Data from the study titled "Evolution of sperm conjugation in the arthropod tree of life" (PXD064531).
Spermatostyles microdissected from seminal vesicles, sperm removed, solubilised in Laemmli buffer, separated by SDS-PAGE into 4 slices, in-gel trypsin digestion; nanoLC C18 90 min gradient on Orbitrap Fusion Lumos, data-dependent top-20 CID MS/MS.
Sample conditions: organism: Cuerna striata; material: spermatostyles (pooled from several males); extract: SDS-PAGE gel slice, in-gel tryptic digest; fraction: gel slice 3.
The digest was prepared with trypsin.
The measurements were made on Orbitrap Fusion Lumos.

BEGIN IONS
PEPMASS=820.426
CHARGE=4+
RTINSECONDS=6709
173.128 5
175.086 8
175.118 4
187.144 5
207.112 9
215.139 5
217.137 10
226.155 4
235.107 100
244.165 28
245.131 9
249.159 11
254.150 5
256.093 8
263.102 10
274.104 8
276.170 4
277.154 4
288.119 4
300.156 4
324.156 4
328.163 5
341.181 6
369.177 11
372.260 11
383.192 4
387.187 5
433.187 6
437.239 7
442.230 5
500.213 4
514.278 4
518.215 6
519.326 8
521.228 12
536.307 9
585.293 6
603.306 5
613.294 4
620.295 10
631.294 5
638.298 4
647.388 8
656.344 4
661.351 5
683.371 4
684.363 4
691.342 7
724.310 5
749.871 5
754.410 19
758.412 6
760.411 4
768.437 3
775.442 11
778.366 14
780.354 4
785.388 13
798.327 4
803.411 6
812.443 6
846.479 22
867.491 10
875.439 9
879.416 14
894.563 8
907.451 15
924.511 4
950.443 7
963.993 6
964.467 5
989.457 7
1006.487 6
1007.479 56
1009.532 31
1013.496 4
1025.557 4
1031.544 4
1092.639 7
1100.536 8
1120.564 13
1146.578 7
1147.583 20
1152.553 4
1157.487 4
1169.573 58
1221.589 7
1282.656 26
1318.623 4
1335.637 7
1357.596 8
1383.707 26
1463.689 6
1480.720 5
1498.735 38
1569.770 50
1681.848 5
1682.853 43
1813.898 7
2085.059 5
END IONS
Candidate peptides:
- IYPPELVFALGTLSSNIQNTIGATSAVWC[+57.0215]R, 0.90
Elemental formula: C148H232N38O44S
Monoisotopic mass: 3277.6805 Da
Explained intensity: 17%
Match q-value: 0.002
Protein: Cytosol aminopeptidase (g.23098, A0A1B6G7K8)
Observed mass: 3277.675 Da
Explained peaks: [(175.118, "y1"), (249.159, "a2"), (277.154, "b2"), (521.228, "y3"), (620.295, "y4"), (691.342, "y5"), (778.366, "y6"), (812.443, "b7"), (879.416, "y7"), (950.443, "y8"), (989.457, "y9-H2O"), (1007.479, "y9"), (1120.564, "y10"), (1221.589, "y11"), (1318.623, "y12-NH3"), (1335.637, "y12"), (1463.689, "y13")]